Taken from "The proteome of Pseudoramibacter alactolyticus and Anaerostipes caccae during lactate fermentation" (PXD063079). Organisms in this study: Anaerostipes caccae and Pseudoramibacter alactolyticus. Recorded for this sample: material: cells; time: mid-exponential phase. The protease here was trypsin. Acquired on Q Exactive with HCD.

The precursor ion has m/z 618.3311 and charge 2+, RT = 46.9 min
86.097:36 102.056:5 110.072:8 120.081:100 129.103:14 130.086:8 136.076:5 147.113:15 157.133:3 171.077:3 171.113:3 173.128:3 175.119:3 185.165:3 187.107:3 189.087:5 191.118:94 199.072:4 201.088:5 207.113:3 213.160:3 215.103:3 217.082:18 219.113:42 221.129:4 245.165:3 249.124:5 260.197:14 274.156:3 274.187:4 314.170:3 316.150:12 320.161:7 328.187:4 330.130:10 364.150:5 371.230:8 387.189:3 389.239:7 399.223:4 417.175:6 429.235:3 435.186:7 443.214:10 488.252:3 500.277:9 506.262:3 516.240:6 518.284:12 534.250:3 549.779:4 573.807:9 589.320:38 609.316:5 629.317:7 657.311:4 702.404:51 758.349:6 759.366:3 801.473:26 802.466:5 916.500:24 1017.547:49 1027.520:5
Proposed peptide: AFTDVIAEELK - 0.99
Modifications: none
Chemical formula: C56H90N12O19
Explained intensity: 88%
Bonds covered: 9 of 10
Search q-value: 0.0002
Source protein: DNA-binding protein HU (hup, B0MEU3)
Protein positions: 27-37
Species: Anaerostipes caccae
Observed mass: 1234.648 Da
Annotated peaks: [(147.113, "y1"), (260.197, "y2"), (389.239, "y3"), (518.284, "y4"), (589.320, "y5"), (702.404, "y6"), (801.473, "y7"), (916.500, "y8"), (1017.547, "y9"), (219.113, "b2"), (320.161, "b3"), (435.186, "b4"), (129.103, "y1-H2O"), (130.086, "y1-NH3"), (371.230, "y3-H2O"), (500.277, "y4-H2O"), (573.807, "y10-H2O 2+"), (417.175, "b4-H2O"), (191.118, "a2"), (185.165, "internal VI-CO"), (187.107, "internal DV-CO"), (189.087, "internal TD-CO"), (199.072, "internal TD-H2O"), (201.088, "internal AE"), (213.160, "internal VI"), (215.103, "internal DV"), (217.082, "internal TD"), (221.129, "internal FT-CO"), (249.124, "internal FT"), (314.170, "internal IAE"), (316.150, "internal TDV"), (328.187, "internal DVI"), (330.130, "internal AEE"), (364.150, "internal FTD"), (399.223, "internal DVIA"), (429.235, "internal TDVI"), (443.214, "internal IAEE"), (86.097, "Imm-L/I"), (102.056, "Imm-E"), (120.081, "Imm-F")]